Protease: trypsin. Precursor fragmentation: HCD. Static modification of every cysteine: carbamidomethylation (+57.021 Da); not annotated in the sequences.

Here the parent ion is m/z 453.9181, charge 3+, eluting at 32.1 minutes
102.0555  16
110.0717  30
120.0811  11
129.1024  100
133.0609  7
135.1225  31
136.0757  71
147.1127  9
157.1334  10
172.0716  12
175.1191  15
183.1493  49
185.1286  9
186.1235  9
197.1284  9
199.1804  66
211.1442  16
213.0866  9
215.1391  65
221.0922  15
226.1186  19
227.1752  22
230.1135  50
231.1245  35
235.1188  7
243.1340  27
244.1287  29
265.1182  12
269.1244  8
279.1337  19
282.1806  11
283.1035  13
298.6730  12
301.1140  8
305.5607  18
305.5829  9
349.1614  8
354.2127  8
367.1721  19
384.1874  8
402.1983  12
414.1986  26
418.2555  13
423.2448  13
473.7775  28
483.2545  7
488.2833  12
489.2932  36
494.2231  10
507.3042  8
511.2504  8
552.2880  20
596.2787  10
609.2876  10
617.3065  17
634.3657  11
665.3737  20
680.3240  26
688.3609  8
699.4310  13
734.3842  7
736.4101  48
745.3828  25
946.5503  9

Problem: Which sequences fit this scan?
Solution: LEGNPIALGKHPN
Confidence: 99%
Other contenders: nothing close

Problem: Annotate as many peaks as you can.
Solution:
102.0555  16 imm E
110.0717  30 imm H
120.0811  11 ?
129.1024  100 ?
133.0609  7 y1
135.1225  31 ?
136.0757  71 ?
147.1127  9 ?
157.1334  10 ?
172.0716  12 ?
175.1191  15 ?
183.1493  49 ?
185.1286  9 ?
186.1235  9 ?
197.1284  9 ?
199.1804  66 ?
211.1442  16 ?
213.0866  9 y2-NH3
215.1391  65 a2
221.0922  15 ?
226.1186  19 ?
227.1752  22 ?
230.1135  50 y2
231.1245  35 ?
235.1188  7 ?
243.1340  27 b2
244.1287  29 ?
265.1182  12 ?
269.1244  8 internal GNP
279.1337  19 ?
282.1806  11 internal PIA
283.1035  13 internal EGN-H2O
298.6730  12 ?
301.1140  8 internal EGN
305.5607  18 ?
305.5829  9 ?
349.1614  8 y3-H2O
354.2127  8 ?
367.1721  19 y3
384.1874  8 ?
402.1983  12 ?
414.1986  26 b4
418.2555  13 ?
423.2448  13 ?
473.7775  28 y9++
483.2545  7 a5
488.2833  12 b10-H2O++
489.2932  36 ?
494.2231  10 b5-NH3
507.3042  8 ?
511.2504  8 b5
552.2880  20 y5
596.2787  10 ?
609.2876  10 ?
617.3065  17 ?
634.3657  11 ?
665.3737  20 y6
680.3240  26 ?
688.3609  8 ?
699.4310  13 ?
734.3842  7 ?
736.4101  48 y7
745.3828  25 ?
946.5503  9 y9

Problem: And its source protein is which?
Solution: Mimecan (Ogn, Q62000), residues 272 to 284.

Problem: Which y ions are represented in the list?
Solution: y1, y2, y3, y5, y6, y7 and y9.

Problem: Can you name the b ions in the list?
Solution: b2, b4 and b5.